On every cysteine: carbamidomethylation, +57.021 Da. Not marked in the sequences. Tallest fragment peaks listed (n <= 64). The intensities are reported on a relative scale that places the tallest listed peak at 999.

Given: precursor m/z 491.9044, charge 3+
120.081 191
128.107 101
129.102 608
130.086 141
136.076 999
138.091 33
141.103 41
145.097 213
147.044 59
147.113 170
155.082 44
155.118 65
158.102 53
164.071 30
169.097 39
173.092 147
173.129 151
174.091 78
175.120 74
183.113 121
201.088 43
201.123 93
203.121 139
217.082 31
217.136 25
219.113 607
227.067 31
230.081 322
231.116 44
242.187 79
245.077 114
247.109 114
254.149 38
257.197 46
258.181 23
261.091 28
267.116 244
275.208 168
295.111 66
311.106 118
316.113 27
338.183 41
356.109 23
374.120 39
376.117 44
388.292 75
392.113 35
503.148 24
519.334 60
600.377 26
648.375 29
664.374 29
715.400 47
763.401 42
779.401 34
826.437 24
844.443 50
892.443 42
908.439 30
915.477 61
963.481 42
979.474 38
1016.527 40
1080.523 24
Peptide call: YM[Oxidation]VTAEDEMLKK
Certainty: 0.98
Mods: oxidation on M2
Elemental formula: C63H104N14O22S2
Theoretical neutral mass: 1472.6891 Da
Intensity explained: 42%
Backbone bonds with an ion: 9 of 11
Precursor neutral mass: 1472.691 Da
Peak identities: y1 (147.113); y2 (275.208); y3 (388.292); y4 (519.334); y5 (648.375); y6 (763.401); y7 (892.443); y8 (963.481); b2 (311.106); y1-H2O (129.102); y1-NH3 (130.086); y2-H2O (257.197); y2-NH3 (258.181); b2-CH4SO (247.109); internal AED (316.113); internal EDE-H2O (356.109); internal EDE (374.120); internal DEM (376.117); imm Y (136.076)

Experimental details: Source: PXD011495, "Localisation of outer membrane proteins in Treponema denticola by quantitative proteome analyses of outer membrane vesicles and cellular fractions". Sample organism: Treponema denticola ATCC 35405. Recorded for this sample: strain: ATCC 35405. Protease: trypsin. Instrument and fragmentation method: Q Exactive, HCD.